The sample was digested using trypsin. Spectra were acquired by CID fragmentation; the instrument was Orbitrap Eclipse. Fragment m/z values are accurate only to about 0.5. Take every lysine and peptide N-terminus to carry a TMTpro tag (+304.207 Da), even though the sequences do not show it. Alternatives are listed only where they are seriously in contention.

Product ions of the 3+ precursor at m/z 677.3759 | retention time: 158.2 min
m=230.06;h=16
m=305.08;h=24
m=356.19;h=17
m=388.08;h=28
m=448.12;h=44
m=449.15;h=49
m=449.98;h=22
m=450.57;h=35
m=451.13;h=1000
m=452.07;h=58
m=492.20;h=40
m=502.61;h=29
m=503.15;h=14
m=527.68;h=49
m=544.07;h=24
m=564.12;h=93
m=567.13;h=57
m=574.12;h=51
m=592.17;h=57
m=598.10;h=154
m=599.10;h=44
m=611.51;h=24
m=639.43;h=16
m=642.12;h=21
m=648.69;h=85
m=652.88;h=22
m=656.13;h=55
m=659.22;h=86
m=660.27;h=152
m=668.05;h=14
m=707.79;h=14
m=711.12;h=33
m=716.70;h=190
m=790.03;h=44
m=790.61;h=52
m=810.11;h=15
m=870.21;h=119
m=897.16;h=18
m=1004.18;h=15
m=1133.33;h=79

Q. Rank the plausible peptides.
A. QELTEVEWLM(ox)K
Conf.: good

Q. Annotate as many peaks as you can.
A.
449.15,y4 2+
451.13,y1
452.07,y1 13C
502.61,b6 2+
544.07,b2-H2O
567.13,b7 2+
598.10,y2
599.10,y2 13C
660.27,b8 2+
711.12,y3
716.70,b9 2+
1133.33,b7

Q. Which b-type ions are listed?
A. b6, b7, b8 and b9.

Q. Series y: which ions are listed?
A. y1, y2, y3 and y4.

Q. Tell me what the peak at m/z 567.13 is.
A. The annotation at m/z 567.13 is b7 2+, which stands for the first 7 residues (QELTEVE), charge 2+.

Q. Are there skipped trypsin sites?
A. None present.